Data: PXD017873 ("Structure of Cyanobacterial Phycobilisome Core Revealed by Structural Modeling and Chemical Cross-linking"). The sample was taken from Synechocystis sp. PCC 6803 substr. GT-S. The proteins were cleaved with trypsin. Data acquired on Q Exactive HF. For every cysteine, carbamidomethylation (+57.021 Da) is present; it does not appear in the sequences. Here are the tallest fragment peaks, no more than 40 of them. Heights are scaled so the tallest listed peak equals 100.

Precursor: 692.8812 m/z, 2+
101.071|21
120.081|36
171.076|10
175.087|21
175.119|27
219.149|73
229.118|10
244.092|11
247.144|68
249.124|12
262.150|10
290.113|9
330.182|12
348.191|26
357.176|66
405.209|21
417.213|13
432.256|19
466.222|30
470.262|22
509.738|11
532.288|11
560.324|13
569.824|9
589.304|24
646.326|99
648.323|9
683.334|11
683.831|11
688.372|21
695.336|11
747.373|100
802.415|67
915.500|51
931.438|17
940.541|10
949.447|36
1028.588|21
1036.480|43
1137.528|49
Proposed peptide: IDQLLNQQGTVR - confident, 99%
Modifications: none | Theoretical neutral mass: 1383.7470 Da | Mass error: +0.6 ppm | Backbone bonds with an ion: 7 of 11 | Protein: Succinate dehydrogenase flavoprotein subunit (frdA, P73479) | Location: 434-445 | Neutral mass: 1383.748 Da
Assignments: {"802.415": "y7", "357.176": "b3", "915.500": "y8", "175.119": "y1", "470.262": "b4", "1028.588": "y9", "101.071": "Imm-Q", "688.372": "y6", "432.256": "y4", "229.118": "b2", "569.824": "y10-H2O^2+"}